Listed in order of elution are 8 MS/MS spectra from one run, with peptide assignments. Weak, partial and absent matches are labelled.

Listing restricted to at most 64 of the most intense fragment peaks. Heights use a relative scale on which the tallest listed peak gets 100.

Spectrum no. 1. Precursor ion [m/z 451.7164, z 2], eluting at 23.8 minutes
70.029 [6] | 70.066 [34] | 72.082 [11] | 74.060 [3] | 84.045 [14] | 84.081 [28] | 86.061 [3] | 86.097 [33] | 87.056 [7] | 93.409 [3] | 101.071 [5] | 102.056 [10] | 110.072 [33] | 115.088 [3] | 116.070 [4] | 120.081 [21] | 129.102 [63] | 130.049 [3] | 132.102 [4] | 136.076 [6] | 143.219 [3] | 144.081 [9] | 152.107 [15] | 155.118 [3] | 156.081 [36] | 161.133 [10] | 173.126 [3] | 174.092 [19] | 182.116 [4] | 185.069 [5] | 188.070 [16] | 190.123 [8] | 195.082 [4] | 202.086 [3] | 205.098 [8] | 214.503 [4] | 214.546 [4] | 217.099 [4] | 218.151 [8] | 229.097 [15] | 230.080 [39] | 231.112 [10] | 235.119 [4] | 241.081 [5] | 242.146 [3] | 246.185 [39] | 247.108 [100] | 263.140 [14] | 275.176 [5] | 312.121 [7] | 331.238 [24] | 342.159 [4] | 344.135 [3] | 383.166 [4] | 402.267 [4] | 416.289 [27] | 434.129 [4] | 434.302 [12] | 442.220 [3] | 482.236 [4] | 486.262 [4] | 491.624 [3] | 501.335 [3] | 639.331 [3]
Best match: not identified

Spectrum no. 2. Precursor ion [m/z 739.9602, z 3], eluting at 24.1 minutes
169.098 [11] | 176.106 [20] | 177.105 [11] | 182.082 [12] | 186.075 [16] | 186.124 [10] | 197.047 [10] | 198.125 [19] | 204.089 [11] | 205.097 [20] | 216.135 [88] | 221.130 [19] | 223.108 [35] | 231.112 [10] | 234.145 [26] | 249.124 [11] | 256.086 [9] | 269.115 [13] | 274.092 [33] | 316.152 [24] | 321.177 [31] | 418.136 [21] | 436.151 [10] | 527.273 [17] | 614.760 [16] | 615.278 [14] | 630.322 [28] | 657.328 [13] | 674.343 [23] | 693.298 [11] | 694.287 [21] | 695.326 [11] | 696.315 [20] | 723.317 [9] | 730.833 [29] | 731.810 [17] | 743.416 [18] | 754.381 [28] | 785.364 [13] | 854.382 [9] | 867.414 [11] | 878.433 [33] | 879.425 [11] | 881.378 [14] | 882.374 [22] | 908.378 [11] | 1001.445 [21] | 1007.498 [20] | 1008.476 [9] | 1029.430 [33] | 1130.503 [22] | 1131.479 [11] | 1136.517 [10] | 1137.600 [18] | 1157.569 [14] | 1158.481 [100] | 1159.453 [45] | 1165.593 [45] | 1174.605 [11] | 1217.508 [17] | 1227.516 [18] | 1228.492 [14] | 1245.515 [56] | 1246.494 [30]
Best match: no reliable match

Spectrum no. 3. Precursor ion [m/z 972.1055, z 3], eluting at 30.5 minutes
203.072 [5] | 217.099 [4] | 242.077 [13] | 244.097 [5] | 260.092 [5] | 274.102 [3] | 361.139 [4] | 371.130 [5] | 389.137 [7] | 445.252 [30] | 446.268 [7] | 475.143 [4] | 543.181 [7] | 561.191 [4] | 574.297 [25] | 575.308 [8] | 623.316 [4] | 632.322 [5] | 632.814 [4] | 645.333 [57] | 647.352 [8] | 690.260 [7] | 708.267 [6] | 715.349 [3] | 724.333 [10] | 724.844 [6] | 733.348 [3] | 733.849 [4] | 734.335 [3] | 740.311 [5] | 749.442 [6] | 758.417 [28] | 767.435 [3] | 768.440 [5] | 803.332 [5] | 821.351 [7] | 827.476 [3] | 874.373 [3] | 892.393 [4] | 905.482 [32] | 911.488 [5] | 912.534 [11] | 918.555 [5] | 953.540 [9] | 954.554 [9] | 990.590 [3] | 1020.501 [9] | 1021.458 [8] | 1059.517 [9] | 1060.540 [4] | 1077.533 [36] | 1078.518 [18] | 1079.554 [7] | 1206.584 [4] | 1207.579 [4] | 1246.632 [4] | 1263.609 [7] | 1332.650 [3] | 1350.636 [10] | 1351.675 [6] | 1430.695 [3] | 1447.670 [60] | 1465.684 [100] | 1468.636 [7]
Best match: not identified

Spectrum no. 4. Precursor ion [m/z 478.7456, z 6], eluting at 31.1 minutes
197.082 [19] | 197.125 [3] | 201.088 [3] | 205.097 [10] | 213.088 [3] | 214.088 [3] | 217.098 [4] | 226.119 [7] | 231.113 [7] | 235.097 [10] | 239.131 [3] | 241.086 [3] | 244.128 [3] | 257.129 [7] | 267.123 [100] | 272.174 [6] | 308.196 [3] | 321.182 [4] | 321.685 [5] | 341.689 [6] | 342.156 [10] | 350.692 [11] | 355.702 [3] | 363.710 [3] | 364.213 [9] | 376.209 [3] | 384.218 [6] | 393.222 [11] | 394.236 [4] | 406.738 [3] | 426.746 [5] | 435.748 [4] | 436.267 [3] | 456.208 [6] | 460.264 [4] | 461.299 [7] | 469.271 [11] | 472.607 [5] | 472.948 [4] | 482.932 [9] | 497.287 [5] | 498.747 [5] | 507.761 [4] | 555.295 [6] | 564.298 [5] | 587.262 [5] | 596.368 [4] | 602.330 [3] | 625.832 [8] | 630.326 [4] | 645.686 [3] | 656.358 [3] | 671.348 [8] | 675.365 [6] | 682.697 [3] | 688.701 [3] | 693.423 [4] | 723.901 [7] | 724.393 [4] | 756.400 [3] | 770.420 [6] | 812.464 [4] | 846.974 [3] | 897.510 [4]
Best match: no confident match

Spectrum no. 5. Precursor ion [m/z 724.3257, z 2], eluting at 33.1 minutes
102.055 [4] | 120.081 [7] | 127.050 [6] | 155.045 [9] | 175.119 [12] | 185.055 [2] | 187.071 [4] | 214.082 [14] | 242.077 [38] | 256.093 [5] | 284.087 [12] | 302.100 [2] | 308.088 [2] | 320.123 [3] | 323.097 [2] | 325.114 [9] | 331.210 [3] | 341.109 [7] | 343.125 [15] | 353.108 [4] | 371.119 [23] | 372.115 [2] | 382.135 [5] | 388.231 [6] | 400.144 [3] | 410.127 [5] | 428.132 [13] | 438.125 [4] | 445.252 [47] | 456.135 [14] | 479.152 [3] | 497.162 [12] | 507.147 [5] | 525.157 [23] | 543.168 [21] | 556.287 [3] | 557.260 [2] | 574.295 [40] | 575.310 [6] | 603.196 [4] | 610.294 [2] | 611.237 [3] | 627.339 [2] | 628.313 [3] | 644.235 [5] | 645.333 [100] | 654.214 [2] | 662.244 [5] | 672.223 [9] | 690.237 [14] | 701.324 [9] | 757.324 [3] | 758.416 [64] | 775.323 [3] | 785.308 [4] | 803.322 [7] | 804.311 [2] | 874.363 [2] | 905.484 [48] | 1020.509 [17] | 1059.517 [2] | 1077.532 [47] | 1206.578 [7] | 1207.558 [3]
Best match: KLVSSENFDDYM [0.35]
Peak identities: 428.132 [y3], 543.168 [y4], 690.237 [y5], 804.311 [y6], 758.416 [b7], 905.484 [b8], 1020.509 [b9], 410.127 [y3-H2O], 525.157 [y4-H2O], 672.223 [y5-H2O], 627.339 [b6-NH3], 102.055 [Imm-E], 120.081 [Imm-F]

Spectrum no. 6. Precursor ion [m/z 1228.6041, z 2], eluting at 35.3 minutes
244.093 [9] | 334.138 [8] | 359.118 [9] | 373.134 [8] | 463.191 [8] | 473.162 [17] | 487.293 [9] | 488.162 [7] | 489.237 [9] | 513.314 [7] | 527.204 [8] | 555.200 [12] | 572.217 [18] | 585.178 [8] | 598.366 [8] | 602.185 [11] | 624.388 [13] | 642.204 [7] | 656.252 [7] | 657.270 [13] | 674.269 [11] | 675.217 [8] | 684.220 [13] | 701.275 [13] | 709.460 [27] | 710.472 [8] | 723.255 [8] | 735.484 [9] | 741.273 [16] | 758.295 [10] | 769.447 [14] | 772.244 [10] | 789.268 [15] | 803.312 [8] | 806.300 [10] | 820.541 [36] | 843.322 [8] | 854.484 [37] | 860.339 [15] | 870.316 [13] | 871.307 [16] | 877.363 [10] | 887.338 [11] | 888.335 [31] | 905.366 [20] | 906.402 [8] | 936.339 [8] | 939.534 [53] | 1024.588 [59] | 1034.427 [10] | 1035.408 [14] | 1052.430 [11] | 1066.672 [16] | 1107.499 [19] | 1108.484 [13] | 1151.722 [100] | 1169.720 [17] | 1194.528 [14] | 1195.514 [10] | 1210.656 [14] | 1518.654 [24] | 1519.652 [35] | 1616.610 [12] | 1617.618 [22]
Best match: none found

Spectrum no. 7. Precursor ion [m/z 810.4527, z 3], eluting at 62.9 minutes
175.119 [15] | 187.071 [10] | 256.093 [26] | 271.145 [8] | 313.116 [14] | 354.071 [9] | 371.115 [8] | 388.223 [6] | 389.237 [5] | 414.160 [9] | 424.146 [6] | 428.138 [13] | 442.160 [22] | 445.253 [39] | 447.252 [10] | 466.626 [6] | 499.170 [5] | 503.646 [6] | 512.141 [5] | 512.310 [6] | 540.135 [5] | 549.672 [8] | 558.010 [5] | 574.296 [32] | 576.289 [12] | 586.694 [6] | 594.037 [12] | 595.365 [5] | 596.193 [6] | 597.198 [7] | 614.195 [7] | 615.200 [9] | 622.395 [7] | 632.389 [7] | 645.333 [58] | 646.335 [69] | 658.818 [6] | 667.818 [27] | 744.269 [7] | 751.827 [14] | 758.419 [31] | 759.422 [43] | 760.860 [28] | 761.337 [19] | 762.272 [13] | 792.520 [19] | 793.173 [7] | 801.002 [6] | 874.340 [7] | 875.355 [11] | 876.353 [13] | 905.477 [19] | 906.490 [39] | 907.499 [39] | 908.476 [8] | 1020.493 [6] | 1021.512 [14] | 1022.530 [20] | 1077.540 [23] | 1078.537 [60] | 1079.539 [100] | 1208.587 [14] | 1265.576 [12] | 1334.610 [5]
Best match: IKKNDSLLLAWNKALM(ox)ENRR [0.70]
Peak identities: 175.119 [y1], 445.253 [y3], 574.296 [y4], 905.477 [y7], 759.422 [y12^2+], 658.818 [y10-NH3^2+], 907.499 [y15-NH3^2+], 1021.512 [y17-H2O^2+]

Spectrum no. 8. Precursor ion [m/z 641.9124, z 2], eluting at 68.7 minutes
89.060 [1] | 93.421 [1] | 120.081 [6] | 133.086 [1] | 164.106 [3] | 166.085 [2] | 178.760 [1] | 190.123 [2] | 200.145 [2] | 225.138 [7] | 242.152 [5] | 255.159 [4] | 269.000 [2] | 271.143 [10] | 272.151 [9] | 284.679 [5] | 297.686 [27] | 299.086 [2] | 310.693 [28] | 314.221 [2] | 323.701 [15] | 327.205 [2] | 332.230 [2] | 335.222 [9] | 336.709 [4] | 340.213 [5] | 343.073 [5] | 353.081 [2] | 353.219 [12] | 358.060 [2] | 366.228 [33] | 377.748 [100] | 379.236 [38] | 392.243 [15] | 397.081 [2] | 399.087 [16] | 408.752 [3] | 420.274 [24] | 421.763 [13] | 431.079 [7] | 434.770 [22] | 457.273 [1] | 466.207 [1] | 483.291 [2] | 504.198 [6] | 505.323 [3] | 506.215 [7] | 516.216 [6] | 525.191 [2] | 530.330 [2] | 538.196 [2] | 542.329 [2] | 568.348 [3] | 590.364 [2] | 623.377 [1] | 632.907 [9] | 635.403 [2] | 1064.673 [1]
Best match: no peptide assigned

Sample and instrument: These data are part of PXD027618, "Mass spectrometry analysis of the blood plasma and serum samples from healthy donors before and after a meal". Sample organism: Homo sapiens. No protease was added before measurement. The spectra were recorded on Q Exactive HF.